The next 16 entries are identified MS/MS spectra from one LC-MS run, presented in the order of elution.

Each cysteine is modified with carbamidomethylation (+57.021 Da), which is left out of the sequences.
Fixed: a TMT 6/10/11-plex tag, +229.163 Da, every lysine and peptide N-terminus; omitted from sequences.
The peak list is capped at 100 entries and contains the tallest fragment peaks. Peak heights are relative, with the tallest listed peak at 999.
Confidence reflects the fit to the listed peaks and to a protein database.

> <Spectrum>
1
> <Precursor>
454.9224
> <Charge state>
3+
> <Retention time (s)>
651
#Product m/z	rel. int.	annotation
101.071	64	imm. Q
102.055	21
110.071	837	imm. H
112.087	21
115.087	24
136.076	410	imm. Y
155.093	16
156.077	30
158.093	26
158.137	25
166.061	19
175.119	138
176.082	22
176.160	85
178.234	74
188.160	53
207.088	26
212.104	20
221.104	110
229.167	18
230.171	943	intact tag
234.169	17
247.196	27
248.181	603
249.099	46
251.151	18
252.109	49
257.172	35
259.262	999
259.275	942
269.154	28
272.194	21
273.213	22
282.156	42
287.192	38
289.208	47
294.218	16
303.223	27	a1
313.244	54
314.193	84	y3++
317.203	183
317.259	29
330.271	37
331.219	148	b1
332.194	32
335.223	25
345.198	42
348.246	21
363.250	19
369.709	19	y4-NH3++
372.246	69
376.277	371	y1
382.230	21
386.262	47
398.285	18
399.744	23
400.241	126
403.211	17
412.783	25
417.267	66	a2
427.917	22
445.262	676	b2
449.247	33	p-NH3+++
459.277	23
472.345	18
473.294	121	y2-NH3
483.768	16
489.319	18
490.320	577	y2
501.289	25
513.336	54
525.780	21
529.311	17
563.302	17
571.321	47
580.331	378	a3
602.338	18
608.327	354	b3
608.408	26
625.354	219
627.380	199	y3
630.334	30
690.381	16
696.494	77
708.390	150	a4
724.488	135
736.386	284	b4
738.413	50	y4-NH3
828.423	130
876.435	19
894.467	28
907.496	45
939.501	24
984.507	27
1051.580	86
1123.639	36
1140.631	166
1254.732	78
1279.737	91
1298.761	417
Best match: TNYQHNK
P(correct): 99%

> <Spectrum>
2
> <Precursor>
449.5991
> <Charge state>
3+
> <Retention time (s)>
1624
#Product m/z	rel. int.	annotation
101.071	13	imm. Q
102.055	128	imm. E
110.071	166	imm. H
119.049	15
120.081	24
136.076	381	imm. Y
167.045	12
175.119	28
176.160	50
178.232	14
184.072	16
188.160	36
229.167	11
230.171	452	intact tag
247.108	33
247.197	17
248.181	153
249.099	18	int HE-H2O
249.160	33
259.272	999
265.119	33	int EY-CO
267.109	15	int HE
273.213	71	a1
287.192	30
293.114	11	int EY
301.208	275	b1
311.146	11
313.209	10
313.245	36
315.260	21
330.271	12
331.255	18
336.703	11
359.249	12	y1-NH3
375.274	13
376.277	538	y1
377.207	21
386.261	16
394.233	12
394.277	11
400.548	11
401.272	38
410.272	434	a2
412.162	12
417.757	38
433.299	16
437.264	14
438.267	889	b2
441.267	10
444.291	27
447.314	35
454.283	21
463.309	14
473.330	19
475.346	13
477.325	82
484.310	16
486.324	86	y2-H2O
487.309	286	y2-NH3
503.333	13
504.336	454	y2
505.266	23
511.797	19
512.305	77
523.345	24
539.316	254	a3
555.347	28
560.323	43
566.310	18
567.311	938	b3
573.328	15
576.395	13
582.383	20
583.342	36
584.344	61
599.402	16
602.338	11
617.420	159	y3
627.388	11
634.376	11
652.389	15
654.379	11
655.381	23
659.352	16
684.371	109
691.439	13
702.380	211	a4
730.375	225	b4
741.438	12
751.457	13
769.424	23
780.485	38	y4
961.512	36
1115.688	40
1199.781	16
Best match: AHEYIQK
P(correct): 99%
Further peaks fit a co-eluting peptide: GPQAANVTK, 3+, precursor 448.61. Ions: y2 477.33, b3 512.31, y3 576.40, b4 583.34, b5 654.38

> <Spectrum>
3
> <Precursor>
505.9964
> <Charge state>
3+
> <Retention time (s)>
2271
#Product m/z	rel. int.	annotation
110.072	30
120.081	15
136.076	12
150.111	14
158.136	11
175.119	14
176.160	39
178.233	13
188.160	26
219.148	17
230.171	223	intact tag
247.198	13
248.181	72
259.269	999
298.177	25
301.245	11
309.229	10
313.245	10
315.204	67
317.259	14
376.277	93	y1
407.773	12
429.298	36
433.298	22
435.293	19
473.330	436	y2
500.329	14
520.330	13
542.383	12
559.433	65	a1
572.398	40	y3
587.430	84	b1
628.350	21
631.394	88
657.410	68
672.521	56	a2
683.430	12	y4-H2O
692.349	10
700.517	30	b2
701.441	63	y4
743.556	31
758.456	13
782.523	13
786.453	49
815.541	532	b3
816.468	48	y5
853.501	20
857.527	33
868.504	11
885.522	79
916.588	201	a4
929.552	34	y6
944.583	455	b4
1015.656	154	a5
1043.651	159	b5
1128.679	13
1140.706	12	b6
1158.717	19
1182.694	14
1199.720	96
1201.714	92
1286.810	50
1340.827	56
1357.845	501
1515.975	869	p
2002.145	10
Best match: KIDEVPK
P(correct): 99%

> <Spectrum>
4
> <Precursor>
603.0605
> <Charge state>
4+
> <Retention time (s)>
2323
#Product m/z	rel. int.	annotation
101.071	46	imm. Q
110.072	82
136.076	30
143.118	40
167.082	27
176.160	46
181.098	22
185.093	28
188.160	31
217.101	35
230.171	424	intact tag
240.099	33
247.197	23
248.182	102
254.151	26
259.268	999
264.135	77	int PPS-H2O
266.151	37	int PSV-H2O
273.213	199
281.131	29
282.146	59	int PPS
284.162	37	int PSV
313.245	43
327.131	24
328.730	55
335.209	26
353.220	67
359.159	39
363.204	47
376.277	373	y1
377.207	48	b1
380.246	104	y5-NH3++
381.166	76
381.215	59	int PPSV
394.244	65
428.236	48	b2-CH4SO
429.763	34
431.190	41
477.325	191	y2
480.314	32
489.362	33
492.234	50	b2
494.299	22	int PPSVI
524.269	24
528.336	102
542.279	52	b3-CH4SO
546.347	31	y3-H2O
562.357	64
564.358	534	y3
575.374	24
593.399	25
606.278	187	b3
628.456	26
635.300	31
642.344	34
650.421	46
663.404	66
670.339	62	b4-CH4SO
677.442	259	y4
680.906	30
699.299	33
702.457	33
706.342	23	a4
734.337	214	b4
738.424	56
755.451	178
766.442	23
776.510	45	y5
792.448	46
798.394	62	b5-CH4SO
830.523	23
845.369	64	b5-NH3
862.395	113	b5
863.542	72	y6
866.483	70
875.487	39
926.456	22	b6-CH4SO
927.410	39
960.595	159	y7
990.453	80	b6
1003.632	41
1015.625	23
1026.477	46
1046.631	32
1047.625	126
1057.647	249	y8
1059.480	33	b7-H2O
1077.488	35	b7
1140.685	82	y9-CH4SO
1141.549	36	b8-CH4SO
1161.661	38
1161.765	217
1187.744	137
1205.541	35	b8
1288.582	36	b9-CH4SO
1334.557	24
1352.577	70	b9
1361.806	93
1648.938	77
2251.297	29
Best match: M(+15.99)DNQQQSQM(+15.99)PPSVISTK
P(correct): 99%

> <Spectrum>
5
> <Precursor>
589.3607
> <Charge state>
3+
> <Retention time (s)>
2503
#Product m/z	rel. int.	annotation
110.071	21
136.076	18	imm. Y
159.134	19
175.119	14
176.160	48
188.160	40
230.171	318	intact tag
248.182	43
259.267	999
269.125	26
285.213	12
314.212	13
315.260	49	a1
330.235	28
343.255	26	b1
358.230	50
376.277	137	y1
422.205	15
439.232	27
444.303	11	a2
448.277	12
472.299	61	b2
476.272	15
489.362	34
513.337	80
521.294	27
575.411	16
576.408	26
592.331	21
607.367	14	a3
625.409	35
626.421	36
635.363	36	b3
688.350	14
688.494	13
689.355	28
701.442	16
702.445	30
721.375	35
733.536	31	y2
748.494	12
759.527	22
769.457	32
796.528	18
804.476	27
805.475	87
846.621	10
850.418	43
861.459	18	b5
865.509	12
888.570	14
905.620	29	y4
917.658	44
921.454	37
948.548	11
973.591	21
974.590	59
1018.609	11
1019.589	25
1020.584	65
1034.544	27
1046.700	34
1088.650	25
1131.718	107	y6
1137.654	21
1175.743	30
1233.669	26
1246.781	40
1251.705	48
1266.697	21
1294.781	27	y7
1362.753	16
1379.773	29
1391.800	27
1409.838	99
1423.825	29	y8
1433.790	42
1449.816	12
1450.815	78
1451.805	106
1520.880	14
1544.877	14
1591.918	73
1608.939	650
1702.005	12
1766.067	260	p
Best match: IEYPEATKK
P(correct): 90%

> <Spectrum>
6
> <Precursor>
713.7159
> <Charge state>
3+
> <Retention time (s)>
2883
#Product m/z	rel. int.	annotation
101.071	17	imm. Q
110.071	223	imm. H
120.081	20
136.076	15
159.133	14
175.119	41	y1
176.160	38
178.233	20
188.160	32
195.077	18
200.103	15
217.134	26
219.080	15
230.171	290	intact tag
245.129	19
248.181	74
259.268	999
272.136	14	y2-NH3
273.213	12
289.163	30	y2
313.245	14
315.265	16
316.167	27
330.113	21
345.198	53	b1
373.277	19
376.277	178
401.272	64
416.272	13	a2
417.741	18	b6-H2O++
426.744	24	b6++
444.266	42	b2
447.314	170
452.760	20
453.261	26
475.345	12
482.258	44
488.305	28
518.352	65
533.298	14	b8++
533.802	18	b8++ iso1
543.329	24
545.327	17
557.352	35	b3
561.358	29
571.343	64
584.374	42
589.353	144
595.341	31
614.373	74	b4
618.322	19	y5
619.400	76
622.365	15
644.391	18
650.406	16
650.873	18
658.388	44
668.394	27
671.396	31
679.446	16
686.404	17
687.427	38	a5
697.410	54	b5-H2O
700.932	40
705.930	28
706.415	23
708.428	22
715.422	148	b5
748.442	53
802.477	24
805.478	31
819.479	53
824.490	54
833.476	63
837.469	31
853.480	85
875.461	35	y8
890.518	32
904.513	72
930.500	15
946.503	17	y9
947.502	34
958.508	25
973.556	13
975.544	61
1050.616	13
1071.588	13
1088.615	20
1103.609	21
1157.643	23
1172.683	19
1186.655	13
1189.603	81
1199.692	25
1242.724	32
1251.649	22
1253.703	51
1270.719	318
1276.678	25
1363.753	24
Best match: DVLGTHVNQAGSLVTENR
P(correct): 99%

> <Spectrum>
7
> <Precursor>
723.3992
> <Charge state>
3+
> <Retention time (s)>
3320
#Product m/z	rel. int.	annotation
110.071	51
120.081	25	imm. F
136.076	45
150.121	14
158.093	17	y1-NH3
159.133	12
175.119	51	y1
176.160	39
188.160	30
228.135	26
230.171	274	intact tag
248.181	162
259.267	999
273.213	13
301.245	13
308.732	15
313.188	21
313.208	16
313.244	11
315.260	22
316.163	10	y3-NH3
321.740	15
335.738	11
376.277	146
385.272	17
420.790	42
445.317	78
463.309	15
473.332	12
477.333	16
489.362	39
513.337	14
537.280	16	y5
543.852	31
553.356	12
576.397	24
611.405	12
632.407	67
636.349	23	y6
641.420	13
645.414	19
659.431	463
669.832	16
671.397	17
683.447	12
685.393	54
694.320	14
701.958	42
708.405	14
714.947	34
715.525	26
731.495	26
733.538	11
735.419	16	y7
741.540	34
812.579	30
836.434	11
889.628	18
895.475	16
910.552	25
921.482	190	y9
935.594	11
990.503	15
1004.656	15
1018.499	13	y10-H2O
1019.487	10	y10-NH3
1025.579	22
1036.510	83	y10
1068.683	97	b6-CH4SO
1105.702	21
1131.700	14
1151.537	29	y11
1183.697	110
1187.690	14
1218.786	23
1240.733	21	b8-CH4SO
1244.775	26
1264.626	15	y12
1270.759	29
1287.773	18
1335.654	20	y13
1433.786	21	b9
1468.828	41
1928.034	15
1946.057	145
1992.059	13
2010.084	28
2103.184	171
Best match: M(+15.99)KVALDDGEVVGFSAR
P(correct): 90%

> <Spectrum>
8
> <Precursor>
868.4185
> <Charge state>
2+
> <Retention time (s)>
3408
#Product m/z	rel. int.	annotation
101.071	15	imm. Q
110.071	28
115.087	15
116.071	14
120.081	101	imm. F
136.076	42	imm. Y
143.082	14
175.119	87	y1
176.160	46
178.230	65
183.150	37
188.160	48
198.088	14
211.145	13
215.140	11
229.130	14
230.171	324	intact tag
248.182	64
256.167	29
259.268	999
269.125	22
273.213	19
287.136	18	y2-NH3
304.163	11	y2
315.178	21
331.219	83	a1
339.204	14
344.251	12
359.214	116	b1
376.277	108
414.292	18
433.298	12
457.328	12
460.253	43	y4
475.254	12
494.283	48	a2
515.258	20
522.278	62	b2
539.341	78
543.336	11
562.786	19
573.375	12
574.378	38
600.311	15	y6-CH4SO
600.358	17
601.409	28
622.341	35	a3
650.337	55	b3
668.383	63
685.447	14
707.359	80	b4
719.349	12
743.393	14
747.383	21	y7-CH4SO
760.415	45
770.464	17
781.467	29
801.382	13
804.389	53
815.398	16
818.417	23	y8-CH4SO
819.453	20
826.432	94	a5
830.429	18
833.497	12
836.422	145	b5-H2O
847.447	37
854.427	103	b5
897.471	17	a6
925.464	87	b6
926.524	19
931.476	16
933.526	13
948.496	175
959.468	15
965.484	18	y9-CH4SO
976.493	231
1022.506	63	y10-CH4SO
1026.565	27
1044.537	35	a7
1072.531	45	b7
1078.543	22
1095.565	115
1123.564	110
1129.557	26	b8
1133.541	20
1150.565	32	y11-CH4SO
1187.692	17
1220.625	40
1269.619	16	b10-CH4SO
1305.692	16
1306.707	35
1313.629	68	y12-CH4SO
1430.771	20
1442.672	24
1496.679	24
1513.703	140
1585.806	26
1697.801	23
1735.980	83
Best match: EYQGFAFGM(+15.99)GVER
P(correct): 99%
Further peaks fit a co-eluting peptide: RSGTESEFPLQNTGSLEYK, 3+, precursor 867.79. Ions: y1 376.28, y2 539.34, y3 668.38, b5 760.42, y4 781.47, b6 847.45, b7 976.49, y7 1026.57, b8 1123.56

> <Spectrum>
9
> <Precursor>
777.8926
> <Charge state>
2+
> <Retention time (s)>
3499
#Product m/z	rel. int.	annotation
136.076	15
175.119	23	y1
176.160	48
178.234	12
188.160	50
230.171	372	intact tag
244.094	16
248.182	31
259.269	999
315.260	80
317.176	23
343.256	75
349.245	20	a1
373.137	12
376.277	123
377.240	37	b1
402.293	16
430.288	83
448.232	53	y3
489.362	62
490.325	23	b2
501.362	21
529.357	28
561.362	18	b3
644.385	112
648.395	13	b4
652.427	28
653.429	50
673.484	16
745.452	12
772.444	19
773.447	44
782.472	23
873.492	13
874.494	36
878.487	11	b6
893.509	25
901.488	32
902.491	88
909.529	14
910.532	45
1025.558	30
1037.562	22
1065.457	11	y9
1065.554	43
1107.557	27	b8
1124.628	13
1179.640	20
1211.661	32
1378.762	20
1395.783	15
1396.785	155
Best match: FLASTENDWSR
P(correct): 90%

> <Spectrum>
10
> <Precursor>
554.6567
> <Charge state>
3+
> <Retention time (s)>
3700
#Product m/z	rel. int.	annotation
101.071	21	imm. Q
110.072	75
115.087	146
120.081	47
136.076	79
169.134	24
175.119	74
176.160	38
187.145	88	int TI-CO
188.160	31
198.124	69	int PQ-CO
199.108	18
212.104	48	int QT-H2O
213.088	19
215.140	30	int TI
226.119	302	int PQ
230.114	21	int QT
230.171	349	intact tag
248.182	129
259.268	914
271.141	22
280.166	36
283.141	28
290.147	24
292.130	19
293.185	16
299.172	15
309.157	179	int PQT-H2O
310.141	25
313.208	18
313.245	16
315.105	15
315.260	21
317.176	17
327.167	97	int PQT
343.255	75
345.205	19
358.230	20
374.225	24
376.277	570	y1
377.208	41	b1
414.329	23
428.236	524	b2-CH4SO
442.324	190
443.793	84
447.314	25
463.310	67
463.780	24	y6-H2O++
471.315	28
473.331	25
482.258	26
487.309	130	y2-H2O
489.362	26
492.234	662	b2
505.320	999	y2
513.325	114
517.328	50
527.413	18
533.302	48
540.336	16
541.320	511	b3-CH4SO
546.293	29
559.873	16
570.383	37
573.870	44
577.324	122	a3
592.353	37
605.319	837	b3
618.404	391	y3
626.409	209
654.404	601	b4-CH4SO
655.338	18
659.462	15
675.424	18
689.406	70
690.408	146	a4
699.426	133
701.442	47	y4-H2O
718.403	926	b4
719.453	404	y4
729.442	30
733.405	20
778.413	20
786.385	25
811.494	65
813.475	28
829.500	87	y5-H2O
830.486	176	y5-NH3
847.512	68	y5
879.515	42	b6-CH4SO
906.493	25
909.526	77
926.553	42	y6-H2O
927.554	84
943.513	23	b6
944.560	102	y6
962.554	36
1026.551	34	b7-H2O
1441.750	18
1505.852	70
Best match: M(+15.99)DLLPQTIEK
P(correct): 99%

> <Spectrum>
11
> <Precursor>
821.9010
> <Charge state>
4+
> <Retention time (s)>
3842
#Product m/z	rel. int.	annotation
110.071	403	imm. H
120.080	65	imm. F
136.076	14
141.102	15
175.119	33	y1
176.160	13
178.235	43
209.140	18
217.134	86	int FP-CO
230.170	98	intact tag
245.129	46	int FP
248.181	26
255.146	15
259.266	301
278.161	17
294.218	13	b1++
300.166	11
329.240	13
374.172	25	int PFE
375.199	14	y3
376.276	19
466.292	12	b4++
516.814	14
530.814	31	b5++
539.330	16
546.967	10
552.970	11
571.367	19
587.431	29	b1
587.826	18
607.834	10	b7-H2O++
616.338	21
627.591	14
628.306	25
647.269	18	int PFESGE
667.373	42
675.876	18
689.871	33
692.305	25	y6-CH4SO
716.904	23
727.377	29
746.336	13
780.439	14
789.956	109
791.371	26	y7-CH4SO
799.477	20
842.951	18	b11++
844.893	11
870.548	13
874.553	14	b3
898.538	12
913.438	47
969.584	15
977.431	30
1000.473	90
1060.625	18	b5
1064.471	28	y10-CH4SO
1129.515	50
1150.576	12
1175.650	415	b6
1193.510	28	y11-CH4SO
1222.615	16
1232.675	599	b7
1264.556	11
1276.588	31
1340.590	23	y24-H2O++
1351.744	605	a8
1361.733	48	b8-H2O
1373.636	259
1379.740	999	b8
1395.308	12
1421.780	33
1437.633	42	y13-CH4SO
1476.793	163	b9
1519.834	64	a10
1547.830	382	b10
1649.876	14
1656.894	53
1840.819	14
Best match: KWTGEDGFPAHVPFESGEVSM(+15.99)M(+15.99)AER
P(correct): 99%

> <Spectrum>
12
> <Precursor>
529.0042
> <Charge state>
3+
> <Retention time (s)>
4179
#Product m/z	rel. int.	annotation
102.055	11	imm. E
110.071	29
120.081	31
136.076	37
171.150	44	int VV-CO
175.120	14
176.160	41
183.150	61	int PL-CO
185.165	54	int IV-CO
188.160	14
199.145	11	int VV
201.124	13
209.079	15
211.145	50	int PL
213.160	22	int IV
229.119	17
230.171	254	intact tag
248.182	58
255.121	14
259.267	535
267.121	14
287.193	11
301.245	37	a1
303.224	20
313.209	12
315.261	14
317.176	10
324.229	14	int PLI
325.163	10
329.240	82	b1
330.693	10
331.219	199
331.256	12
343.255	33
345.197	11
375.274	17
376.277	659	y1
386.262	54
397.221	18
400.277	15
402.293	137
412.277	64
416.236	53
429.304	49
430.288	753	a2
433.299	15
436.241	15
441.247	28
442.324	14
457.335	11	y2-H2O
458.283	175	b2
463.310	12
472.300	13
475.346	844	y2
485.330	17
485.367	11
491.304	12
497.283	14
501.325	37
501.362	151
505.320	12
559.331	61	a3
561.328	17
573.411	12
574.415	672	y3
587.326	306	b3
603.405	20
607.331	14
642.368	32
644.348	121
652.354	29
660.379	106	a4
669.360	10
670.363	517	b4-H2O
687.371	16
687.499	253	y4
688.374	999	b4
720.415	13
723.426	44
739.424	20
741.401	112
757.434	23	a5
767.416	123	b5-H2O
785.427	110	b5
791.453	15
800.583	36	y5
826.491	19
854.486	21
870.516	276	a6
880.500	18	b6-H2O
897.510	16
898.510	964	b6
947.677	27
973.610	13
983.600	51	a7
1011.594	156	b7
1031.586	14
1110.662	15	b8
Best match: VEETPLIVVK
P(correct): 99%

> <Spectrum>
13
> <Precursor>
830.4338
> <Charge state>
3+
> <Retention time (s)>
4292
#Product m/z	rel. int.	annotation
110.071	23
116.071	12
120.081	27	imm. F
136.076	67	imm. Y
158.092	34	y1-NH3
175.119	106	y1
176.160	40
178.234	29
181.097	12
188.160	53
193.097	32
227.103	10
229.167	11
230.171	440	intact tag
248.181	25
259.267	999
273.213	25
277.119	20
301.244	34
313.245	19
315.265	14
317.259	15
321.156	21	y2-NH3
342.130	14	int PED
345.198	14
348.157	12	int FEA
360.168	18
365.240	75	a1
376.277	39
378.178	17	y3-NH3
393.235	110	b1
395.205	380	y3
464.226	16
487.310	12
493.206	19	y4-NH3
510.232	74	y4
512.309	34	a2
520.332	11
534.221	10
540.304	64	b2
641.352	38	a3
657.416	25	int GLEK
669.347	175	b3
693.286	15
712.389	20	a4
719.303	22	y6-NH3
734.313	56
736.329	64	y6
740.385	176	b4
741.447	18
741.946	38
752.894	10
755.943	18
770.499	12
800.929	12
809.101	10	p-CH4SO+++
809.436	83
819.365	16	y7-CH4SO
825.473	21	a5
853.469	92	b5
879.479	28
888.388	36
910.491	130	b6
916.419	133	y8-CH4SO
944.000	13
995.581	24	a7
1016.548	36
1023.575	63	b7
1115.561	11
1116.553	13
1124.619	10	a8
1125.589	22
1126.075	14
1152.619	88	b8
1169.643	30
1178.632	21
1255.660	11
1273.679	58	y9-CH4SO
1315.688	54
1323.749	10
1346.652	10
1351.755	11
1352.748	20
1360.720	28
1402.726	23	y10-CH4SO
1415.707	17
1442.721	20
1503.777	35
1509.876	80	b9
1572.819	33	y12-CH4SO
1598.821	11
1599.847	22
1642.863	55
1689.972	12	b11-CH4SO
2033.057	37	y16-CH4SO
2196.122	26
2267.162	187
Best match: YFEALGLEKPM(+15.99)PEDGYR
P(correct): 99%

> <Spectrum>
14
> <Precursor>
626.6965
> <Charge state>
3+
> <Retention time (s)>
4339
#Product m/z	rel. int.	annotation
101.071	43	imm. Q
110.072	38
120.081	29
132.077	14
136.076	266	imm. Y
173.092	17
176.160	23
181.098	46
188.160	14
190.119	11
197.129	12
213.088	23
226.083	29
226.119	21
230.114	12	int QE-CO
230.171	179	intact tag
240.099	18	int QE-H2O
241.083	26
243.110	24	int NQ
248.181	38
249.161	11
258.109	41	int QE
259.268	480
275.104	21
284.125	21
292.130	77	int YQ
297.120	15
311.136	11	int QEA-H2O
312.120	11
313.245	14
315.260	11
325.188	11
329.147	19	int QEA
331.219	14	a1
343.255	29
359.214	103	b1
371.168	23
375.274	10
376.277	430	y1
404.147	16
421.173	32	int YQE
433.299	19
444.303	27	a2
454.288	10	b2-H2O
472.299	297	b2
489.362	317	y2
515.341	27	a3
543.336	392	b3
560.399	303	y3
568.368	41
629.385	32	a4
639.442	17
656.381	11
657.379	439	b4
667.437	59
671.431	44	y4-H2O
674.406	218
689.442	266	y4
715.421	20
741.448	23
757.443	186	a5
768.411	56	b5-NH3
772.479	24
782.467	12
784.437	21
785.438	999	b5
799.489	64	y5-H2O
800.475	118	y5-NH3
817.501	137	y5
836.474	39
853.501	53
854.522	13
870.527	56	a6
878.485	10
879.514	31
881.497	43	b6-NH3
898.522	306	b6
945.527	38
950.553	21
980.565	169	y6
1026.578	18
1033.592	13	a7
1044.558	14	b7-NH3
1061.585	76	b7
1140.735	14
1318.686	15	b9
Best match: ELANQIYQEALK
P(correct): 99%

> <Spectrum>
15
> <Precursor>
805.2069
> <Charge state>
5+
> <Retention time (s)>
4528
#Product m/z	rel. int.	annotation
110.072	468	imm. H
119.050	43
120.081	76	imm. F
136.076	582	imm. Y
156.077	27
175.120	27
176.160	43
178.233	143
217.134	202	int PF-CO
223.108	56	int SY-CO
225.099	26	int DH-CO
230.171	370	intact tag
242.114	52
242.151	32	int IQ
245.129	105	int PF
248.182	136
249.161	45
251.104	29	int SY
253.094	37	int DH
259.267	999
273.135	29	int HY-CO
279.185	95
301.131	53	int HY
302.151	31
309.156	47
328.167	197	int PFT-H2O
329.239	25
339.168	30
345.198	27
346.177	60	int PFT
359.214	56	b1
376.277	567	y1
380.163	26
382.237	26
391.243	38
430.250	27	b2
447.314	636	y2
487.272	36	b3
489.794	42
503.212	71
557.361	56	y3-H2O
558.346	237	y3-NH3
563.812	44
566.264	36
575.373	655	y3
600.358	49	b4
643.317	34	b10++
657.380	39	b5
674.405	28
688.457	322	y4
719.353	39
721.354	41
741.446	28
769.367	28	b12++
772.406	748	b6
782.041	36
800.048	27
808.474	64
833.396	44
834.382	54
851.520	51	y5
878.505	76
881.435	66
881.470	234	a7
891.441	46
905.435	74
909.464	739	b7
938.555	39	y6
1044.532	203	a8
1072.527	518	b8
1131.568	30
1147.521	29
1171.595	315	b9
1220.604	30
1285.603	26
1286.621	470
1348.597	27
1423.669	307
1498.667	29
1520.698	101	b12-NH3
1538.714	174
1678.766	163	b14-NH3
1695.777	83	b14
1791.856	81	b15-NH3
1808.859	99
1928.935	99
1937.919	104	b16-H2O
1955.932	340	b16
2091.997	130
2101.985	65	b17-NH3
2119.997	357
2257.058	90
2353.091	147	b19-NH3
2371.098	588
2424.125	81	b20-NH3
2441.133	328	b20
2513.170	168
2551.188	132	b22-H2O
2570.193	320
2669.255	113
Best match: EAGLGDHYVNHDSALFYHNAAGVPFTASYIQAK
P(correct): 99%

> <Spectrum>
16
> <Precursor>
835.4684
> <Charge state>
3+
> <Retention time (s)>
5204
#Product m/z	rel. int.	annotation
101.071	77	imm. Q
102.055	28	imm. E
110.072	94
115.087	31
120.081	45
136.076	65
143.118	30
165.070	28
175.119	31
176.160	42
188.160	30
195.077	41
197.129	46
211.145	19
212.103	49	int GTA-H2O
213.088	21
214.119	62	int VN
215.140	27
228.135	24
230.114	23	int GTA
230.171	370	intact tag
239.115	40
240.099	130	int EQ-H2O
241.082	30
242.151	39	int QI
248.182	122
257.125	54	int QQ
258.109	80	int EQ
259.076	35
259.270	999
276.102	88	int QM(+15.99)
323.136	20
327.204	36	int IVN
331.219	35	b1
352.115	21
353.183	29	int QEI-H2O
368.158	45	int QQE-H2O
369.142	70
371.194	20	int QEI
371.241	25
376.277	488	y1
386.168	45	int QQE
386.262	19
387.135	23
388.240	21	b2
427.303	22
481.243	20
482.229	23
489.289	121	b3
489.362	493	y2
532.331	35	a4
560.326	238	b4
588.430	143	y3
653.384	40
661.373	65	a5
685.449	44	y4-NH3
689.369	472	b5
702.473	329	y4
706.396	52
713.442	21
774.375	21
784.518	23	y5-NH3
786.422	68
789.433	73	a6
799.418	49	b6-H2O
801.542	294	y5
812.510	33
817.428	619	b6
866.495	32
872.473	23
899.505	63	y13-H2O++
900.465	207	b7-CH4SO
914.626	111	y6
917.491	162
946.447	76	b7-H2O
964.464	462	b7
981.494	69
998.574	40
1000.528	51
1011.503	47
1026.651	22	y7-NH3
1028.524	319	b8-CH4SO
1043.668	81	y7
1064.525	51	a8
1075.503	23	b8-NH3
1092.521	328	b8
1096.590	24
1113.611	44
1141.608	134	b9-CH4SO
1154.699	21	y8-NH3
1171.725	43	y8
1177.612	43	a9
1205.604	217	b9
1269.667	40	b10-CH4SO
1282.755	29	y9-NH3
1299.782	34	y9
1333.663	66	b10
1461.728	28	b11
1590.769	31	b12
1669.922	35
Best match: TGTAEQM(+15.99)QIQQEIVNVLK
P(correct): 99%

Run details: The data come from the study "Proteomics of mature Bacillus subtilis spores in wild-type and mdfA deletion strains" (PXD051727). The specimen is from Bacillus subtilis PY79. Sample conditions: strain: PY79; material: mature spores; extract: high pH reversed-phase peptide fraction; fraction: 4. The digest was prepared with trypsin. Tandem mass spectra were obtained on Orbitrap Fusion.